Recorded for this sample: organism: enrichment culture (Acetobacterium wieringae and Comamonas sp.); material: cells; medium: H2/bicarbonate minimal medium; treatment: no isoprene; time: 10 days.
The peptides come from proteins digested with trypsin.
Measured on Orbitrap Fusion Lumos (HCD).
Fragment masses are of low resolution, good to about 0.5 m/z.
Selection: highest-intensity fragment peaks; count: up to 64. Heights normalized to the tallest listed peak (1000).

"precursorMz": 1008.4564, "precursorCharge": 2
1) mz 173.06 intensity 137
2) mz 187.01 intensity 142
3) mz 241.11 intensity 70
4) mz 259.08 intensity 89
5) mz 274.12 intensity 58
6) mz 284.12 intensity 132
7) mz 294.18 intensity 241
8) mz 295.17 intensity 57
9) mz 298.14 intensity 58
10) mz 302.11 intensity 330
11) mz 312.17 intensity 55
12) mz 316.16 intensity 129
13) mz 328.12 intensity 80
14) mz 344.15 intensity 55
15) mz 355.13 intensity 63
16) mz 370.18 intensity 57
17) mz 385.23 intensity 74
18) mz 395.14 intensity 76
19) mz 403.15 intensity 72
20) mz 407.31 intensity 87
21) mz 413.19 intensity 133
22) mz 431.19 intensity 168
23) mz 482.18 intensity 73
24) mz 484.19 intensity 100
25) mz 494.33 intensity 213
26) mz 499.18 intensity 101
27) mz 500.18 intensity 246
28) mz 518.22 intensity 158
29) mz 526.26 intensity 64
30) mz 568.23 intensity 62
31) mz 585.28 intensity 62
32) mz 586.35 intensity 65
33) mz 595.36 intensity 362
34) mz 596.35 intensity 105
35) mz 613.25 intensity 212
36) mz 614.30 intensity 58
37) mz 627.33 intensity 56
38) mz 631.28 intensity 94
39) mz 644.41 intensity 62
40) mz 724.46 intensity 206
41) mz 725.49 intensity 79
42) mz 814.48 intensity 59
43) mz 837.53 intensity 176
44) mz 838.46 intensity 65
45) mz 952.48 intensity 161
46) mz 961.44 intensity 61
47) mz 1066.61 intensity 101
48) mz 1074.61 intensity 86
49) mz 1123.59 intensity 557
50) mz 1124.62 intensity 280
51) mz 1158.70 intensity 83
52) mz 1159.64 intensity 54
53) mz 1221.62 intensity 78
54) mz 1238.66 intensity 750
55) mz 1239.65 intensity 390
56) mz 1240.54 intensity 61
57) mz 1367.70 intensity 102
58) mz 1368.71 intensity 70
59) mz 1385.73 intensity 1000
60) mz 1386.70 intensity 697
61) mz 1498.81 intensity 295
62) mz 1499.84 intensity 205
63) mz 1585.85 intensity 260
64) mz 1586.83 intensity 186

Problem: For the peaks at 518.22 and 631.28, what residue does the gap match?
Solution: gap=113.06; residue=leucine or isoleucine (L/I); residue mass=113.08

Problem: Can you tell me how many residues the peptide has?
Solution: A total of 18 residues.

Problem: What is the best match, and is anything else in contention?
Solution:
* DGEESLFDGNDLETSIFK	0.99

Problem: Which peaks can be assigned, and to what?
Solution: {"294.18": "y2", "407.31": "y3", "494.33": "y4", "595.36": "y5", "724.46": "y6", "837.53": "y7", "952.48": "y8", "1066.61": "y9", "1123.59": "y10", "1238.66": "y11", "1385.73": "y12", "1498.81": "y13", "1585.85": "y14", "173.06": "b2", "302.11": "b3", "431.19": "b4", "518.22": "b5", "631.28": "b6", "1221.62": "y11-NH3", "1367.70": "y12-H2O", "284.12": "b3-H2O", "413.19": "b4-H2O", "500.18": "b5-H2O", "613.25": "b6-H2O", "274.12": "a3", "403.15": "a4", "596.35": "y5 M+1", "725.49": "y6 M+1", "838.46": "y7 M+1", "1124.62": "y10 M+1", "1239.65": "y11 M+1", "1386.70": "y12 M+1", "1499.84": "y13 M+1", "1586.83": "y14 M+1"}

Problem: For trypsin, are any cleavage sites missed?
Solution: No site was missed.

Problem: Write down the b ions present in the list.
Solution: b2, b3, b4, b5 and b6.

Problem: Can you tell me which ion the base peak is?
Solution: The peak at m/z 1385.73 comes from y12, that is, the last 12 residues (FDGNDLETSIFK), charge 1+.

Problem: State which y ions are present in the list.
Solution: y2, y3, y4, y5, y6, y7, y8, y9, y10, y11, y12, y13 and y14.